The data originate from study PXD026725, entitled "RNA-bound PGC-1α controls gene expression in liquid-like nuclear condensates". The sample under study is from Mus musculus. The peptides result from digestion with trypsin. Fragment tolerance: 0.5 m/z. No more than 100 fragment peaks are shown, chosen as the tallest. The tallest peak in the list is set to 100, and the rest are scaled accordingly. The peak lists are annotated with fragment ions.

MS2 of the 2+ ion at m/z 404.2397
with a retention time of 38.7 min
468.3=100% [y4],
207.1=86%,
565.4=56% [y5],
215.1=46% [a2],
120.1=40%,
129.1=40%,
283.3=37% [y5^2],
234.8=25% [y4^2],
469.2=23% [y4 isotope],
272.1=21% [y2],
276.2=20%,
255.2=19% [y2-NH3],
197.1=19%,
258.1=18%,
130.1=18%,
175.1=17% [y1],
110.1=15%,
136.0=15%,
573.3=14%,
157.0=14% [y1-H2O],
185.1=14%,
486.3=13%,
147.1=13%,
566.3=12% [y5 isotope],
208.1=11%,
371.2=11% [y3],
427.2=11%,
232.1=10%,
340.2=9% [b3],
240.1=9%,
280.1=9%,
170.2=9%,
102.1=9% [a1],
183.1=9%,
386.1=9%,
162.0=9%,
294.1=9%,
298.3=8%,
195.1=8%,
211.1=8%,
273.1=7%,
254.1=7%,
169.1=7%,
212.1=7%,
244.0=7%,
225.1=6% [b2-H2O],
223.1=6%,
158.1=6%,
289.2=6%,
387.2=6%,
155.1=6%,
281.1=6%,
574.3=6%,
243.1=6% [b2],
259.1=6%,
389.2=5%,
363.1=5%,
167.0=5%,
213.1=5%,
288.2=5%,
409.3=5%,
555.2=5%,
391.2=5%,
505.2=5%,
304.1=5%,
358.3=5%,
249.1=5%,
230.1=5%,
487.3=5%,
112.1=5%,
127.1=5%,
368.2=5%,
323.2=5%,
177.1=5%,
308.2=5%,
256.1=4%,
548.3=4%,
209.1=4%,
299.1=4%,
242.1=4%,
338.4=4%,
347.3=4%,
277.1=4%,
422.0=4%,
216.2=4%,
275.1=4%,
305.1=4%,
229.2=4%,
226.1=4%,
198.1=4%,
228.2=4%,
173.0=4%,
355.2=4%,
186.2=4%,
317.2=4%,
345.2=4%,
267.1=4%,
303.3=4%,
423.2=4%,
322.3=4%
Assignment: EIPPVPR
Posterior probability: 98%
Modifications: none
Mass error: -0.2 ppm
Cleavages seen: 5 of 6
Taxon: Mus musculus
Residues the ladder does not order: E1-I2